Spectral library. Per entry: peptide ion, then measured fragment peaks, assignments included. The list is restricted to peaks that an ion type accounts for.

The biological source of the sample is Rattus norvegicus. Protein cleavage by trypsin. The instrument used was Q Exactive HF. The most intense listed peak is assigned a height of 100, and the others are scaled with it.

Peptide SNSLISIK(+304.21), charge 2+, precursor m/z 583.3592
173.129	8	int(SL-CO)
174.087	2	a2
183.113	2	int(SL-H2O)
184.072	2	b2-H2O
185.056	4	b2-NH3
199.181	5	int(LI-CO)
201.123	9	int(SL)
202.082	33	b2
227.176	2	int(LI)
261.119	4	a3
271.104	54	b3-H2O
272.088	3	b3-NH3
289.114	35	b3
297.156	3	int(NSL-H2O)
305.215	8	cleaved tag
315.167	3	int(NSL)
374.204	5	a4
384.188	21	b4-H2O
385.172	3	b4-NH3
402.198	7	b4
451.320	74	y1
487.288	2	a5
497.273	1	b5-H2O
515.282	1	b5
564.404	31	y2
633.427	4	y3-H2O
651.437	100	y3
746.510	2	y4-H2O
764.521	39	y4
877.605	4	y5
964.636	2	y6
Chance of being right: 0.99

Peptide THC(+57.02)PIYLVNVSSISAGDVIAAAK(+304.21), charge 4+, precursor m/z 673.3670
110.071	10	imm. H
115.087	9	int(AA-CO)
136.076	31	imm. Y
143.082	8	int(AA)
159.076	5	int(SA)
173.129	4	int(SI-CO)
185.129	3	int(IA)
185.165	5	int(LV-CO)
186.124	9	int(VN-CO)
201.123	4	int(SI)
213.160	4	int(LV)
214.119	17	int(VN)
239.114	14	b2
244.093	5	int(AGD)
305.215	7	cleaved tag
327.203	3	int(LVN)
331.125	13	int(SAGD)
343.161	3	int(AGDV)
371.175	6	int(C(+57.02)PI)
399.145	26	b3
451.320	100	y1
522.357	78	y2
534.238	4	int(C(+57.02)PIY)
581.287	8	a5
593.394	59	y3
609.282	22	b5
664.432	66	y4
744.349	5	a6
772.345	56	b6
777.516	25	y5
857.433	17	a7
867.418	6	b7-H2O
876.586	4	y6
885.429	76	b7
956.504	5	a8
984.498	42	b8
1048.633	5	y8
1098.541	40	b9
1197.609	23	b10
1284.639	4	b11
1353.661	12	b12-H2O
1466.743	4	b13-H2O
Chance of being right: 0.99